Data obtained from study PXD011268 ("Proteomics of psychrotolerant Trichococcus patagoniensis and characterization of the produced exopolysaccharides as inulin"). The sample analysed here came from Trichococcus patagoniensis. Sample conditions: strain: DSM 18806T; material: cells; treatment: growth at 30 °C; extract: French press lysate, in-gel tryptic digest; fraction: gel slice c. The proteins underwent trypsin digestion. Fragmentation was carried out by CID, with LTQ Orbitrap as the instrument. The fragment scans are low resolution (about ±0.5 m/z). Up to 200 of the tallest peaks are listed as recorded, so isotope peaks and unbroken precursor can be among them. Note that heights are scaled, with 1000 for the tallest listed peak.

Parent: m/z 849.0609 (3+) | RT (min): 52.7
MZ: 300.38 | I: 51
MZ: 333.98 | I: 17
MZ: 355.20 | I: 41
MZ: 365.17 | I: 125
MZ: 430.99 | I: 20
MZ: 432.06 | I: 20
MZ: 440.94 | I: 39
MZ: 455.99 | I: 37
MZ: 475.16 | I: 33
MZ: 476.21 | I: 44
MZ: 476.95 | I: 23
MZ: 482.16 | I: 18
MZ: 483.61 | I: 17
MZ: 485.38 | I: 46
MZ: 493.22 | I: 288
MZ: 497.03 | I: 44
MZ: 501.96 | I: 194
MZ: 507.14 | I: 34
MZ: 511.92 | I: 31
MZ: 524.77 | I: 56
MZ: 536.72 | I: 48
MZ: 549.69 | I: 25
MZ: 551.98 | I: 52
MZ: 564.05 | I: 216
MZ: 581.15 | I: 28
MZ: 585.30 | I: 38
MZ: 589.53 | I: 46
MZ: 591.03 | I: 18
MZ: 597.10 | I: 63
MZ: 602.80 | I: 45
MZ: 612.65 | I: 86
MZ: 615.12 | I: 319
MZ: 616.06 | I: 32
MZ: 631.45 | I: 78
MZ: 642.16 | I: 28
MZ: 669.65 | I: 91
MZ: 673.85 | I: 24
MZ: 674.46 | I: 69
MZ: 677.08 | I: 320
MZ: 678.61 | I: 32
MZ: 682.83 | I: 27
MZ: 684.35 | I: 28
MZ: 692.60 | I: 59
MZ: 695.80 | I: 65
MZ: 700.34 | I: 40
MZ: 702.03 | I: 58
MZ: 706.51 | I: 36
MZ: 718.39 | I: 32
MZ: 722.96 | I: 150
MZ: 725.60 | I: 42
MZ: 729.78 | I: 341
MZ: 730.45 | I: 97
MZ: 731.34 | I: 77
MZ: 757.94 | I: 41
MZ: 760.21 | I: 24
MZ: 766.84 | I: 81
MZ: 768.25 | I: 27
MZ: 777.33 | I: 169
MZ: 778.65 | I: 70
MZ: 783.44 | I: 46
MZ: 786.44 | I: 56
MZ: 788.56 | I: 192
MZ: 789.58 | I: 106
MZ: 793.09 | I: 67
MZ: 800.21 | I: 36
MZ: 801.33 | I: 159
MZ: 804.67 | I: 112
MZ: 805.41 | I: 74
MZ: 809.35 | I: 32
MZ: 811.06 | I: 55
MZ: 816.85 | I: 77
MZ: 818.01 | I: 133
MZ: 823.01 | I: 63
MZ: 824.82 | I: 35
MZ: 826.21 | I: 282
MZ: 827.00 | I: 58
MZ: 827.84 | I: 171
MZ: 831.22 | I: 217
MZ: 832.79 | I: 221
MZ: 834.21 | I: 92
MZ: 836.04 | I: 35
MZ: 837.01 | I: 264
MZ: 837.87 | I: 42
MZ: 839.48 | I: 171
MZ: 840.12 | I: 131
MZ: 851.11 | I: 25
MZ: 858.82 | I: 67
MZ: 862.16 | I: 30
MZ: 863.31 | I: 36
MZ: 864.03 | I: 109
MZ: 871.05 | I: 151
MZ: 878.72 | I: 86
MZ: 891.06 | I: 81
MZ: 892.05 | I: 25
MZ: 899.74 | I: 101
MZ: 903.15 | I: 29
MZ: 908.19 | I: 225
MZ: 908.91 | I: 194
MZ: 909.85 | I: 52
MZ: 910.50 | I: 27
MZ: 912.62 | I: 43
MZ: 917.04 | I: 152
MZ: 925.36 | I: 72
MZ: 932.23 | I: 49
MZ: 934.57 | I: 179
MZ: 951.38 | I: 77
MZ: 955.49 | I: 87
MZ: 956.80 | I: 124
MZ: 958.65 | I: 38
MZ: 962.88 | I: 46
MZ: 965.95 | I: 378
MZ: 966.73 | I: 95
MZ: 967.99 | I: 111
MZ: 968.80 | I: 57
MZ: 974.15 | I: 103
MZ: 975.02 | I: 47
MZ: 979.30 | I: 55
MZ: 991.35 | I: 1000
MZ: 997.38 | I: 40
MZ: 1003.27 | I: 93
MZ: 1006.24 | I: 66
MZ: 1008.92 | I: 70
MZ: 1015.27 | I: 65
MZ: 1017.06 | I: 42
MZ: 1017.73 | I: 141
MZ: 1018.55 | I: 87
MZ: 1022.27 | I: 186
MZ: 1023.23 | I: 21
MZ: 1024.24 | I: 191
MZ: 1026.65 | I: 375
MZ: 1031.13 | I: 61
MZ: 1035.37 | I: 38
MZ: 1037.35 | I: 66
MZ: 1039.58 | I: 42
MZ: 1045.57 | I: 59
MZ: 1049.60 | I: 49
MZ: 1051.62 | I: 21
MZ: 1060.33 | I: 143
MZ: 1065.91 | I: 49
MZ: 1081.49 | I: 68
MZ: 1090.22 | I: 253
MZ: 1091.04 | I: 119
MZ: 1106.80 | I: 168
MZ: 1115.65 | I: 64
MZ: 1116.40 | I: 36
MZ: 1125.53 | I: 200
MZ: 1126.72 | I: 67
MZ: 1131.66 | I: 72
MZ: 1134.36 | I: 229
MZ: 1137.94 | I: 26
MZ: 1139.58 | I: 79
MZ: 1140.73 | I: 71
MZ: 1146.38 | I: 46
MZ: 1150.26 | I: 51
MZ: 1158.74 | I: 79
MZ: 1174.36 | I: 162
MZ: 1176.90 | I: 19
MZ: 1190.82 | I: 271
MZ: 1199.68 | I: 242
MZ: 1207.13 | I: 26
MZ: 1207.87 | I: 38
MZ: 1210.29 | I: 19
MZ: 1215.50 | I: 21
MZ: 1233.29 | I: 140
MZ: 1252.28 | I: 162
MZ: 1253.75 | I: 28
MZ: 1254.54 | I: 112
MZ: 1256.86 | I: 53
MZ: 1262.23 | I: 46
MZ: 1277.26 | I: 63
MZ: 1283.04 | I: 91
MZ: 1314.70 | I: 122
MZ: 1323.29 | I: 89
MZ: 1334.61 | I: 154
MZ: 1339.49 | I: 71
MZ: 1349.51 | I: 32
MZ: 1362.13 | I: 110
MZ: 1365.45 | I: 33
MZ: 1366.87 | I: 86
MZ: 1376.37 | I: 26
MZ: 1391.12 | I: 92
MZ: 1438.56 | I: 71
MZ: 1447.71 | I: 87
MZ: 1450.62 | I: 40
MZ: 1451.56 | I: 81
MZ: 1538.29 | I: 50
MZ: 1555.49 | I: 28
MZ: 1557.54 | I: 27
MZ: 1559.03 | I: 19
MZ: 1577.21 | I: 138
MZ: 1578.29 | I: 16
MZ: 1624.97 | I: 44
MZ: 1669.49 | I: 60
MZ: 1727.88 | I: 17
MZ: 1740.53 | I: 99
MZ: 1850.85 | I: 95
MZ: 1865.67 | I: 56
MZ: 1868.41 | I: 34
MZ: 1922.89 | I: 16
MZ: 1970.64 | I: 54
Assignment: IDSWLDPFGDSTGDAYQLAQSMK
Est. probability: 99%
Formula: C112H165N27O39S
Matched intensity: 31%
Backbone bonds with an ion: 12 of 22
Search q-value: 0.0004
Source protein: Rod shape determining protein RodA (C8U37_1122, A0A2T5IIR6)
Location: 236-258
Observed mass: 2544.161 Da
Order taken from the database: I1-W4, P7-F8, G9-D10, T12-Y16, M22-K23
Peaks accounted for:
365.17  y3
493.22  y4
564.05  y5
677.08  y6
908.19  y17^2
965.95  y18^2
501.96  b4
615.12  b5
974.15  b8
1146.38  b10
1233.29  b11
1740.53  b16
871.05  b16^2
934.57  b17^2
991.35  b18^2
1026.65  b19^2
1134.36  b21^2
777.33  y15-18^2
1017.73  b19-18^2
1125.53  b21-18^2
1190.82  b22-18^2
1003.27  a9
1022.27  y19^2 or y9-17
616.06  b5 13C
975.02  b8 13C